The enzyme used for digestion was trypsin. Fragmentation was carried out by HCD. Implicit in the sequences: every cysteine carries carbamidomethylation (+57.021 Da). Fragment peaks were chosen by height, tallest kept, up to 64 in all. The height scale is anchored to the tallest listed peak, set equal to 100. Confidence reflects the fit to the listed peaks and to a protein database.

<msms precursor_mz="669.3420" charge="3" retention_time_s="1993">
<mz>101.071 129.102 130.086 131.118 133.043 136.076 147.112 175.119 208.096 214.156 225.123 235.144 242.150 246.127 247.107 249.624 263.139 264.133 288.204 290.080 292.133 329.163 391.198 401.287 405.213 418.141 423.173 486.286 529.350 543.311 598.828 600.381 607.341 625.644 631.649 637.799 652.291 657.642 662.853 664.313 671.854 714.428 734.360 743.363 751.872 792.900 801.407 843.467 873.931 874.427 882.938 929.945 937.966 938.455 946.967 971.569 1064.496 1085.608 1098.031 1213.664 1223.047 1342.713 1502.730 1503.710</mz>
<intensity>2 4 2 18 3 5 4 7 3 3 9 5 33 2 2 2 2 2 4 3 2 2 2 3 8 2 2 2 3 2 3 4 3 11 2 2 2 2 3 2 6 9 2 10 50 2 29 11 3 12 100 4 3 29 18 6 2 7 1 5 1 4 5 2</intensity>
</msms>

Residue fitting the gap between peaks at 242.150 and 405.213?
That is a gap of 163.063, so it matches tyrosine (Y) (residue mass 163.063).

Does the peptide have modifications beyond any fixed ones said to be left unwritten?
No, none to report.

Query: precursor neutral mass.
Evaluating 3 × (m/z − 1.00728) gives 2005.004 Da.

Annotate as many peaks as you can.
y1 +R = 175.119; y2 +I = 288.204; y3 +I = 401.287; y4 +Q = 529.350; y5 +A = 600.381; y6 +N = 714.428; y7 +E = 843.467; y8 +K = 971.569; y8++ = 486.286; y9 +N = 1085.608; y9++ = 543.311; y10 +Q = 1213.664; y10++ = 607.341; y11 +E = 1342.713; y11++ = 671.854; y12 +C = 1502.730; y12++ = 751.872; y13++ +V = 801.407; y14++ +Y = 882.938; y15++ +Q = 946.967; y15+++ = 631.649; b2 +IQ = 242.150; b3 +Y = 405.213; b5 +VC = 664.313; y10-NH3++ = 598.828; y11-H2O++ = 662.853; y12-NH3++ = 743.363; y13-NH3++ = 792.900; y14-H2O++ = 873.931; y14-NH3++ = 874.427; y15-H2O++ = 937.966; y15-NH3++ = 938.455; b2-NH3 = 225.123; b10-H2O++ = 637.799; a2 = 214.156; int. YV-CO = 235.144; int. YV = 263.139; int. CE = 290.080; int. QYV = 391.198; int. CEQ = 418.141; int. YVC = 423.173; Imm-Q = 101.071; Imm-C(cam) = 133.043; Imm-Y = 136.076

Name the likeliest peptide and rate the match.
IQYVCEQNKENAQIIR
Conf.: 99%